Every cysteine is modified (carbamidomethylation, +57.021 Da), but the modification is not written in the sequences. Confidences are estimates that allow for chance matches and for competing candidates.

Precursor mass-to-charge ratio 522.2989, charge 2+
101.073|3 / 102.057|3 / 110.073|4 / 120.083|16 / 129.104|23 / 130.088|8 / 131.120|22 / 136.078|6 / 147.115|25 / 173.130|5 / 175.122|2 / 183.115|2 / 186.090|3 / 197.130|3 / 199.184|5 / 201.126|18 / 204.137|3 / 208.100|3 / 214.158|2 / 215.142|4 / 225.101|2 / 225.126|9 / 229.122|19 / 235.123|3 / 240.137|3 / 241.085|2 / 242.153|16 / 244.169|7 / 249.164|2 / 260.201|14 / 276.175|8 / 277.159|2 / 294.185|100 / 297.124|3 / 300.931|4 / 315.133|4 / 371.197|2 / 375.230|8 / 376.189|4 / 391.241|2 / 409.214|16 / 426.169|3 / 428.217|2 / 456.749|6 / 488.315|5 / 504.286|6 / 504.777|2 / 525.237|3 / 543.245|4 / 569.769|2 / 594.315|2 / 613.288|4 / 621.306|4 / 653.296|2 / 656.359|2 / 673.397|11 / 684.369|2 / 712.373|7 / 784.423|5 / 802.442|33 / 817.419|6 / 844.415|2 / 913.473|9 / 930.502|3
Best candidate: LQEGQIDLK
Probability correct: 99%
Modified residues: none
Calculated monoisotopic mass: 1042.5659 Da
Organism: Brochothrix thermosphacta
Order not shown by the fragments: none
Annotation: 802.442 = y7+, 147.115 = y1+, 129.104 = y1-H2O+, 242.153 = b2+, 260.201 = y2+, 673.397 = y6+, 913.473 = y8-NH3+, 225.126 = b2-NH3+, 130.088 = y1-NH3+, 375.230 = y3+, 456.749 = y8-H2O++, 488.315 = y4+, 315.133 = QEG internal, 297.124 = QEG-H2O internal, 930.502 = y8+, 102.057 = immonium E, 101.073 = immonium Q, 371.197 = b3+, 428.217 = b4+, 214.158 = a2+

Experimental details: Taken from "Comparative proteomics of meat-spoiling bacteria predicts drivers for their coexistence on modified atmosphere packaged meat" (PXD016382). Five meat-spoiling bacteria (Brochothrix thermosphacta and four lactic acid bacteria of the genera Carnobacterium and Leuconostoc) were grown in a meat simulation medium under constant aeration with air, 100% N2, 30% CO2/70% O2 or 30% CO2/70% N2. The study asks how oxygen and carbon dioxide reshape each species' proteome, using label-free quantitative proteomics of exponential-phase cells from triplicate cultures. Recorded for this sample: material: bacterial cells; medium: meat simulation medium; time: exponential growth phase. Proteins were cut into peptides with trypsin. Instrument = Q Exactive HF-X; fragmentation = HCD.